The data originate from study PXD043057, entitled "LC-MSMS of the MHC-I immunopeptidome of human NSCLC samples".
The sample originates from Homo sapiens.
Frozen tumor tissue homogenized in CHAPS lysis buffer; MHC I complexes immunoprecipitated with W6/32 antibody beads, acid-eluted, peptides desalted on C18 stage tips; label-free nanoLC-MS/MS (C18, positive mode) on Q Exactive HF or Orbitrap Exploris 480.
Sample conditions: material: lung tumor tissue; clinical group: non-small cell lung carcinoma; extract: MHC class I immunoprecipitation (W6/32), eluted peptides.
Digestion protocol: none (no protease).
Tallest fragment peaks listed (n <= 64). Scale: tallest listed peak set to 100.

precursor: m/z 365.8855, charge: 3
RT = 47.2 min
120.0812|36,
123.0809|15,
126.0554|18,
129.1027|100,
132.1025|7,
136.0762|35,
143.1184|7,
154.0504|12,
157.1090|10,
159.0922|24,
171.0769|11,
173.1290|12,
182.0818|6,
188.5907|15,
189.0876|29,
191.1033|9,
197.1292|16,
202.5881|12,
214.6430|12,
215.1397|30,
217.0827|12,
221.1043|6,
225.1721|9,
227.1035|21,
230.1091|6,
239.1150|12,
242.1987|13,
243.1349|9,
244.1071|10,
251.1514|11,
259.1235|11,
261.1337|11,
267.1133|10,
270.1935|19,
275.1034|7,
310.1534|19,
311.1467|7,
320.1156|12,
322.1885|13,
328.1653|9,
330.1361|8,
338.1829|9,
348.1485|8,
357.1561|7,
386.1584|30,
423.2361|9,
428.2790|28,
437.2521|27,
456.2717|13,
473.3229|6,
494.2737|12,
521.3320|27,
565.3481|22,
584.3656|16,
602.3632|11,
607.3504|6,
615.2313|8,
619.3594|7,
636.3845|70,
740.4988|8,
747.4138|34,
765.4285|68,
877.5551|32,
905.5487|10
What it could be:
* RLWKAIHTA (confident, 99%)
Modifications: none
Chemical formula: C51H82N16O11
Error: -0.2 ppm
Intensity explained: 19%
Bonds covered: 5 of 8
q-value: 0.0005
Taxon: Homo sapiens
Precursor neutral mass: 1094.635 Da
Matched peaks:
a7	877.5551
a3	428.2790
imm. W	159.0922
b2	270.1935
y3-18	310.1534
b4	584.3656
b3	456.2717
a2	242.1987
y5-18	494.2737
b7	905.5487
y2	191.1033
y3	328.1653
y4-18	423.2361